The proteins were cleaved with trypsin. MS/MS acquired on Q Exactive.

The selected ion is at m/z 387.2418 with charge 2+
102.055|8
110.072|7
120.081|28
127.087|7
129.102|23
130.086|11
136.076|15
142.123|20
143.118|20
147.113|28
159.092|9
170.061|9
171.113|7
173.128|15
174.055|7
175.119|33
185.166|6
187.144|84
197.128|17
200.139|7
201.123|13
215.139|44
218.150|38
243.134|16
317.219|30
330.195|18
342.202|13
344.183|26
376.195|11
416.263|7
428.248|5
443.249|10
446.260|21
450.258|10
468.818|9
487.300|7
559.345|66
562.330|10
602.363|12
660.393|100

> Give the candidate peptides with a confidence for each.
  ITLEVAK 90%

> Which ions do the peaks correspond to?
147.11: y1 | 218.15: y2 | 317.22: y3 | 446.26: y4 | 559.35: y5 | 660.39: y6 | 215.14: b2 | 129.10: y1-H2O | 130.09: y1-NH3 | 200.14: y2-H2O | 201.12: y2-NH3 | 428.25: y4-H2O | 197.13: b2-H2O | 187.14: a2 | 143.12: int(VA-CO) | 171.11: int(VA) | 243.13: int(LE) | 342.20: int(LEV) | 344.18: int(TLE) | 443.25: int(TLEV) | 102.06: immonium E